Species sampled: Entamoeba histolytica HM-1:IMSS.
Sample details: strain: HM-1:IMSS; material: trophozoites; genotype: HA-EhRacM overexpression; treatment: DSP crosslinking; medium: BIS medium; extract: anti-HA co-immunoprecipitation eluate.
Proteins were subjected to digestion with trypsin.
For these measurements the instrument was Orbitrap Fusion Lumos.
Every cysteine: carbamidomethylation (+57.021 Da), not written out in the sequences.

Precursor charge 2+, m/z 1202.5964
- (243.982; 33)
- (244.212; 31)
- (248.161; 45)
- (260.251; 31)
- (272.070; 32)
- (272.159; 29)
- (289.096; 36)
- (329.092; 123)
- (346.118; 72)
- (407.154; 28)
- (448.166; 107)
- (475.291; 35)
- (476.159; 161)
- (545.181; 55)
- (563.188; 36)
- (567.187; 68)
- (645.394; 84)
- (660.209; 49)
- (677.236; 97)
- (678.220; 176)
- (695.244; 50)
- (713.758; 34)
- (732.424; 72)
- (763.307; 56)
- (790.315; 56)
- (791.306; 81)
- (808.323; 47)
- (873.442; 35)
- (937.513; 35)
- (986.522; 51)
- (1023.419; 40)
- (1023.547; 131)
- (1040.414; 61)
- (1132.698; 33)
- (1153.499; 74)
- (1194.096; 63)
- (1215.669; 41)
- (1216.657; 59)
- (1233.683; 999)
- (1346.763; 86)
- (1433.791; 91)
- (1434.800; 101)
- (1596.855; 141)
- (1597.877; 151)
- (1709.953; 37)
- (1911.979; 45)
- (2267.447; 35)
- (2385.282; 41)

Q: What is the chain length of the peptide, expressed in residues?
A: Residues: 22.

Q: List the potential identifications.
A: QCGFSDIYSIPISGFSGLNLTK
Assignment confidence: high

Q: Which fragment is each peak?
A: y2+ = 248.161, b2-NH3+ = 272.070, b2+ = 289.096, b3-NH3+ = 329.092, b3+ = 346.118, internal-GFSD = 407.154, y4+ = 475.291, b4-NH3+ = 476.159, b5-NH3+ = 563.188, y6+ = 645.394, b6-H2O+ = 677.236, b6-NH3+ = 678.220, b6+ = 695.244, y7+ = 732.424, b7-H2O+ = 790.315, b7-NH3+ = 791.306, b7+ = 808.323, y10+ = 1023.547, b9-H2O+ = 1040.414, b10-H2O+ = 1153.499, prec-NH3++ = 1194.096, y12-H2O+ = 1215.669, y12-NH3+ = 1216.657, y12+ = 1233.683, y13+ = 1346.763, y14+ = 1433.791, y14+ M+1 = 1434.800, y15+ = 1596.855, y16+ = 1709.953

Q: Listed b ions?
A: b2, b3, b6 and b7.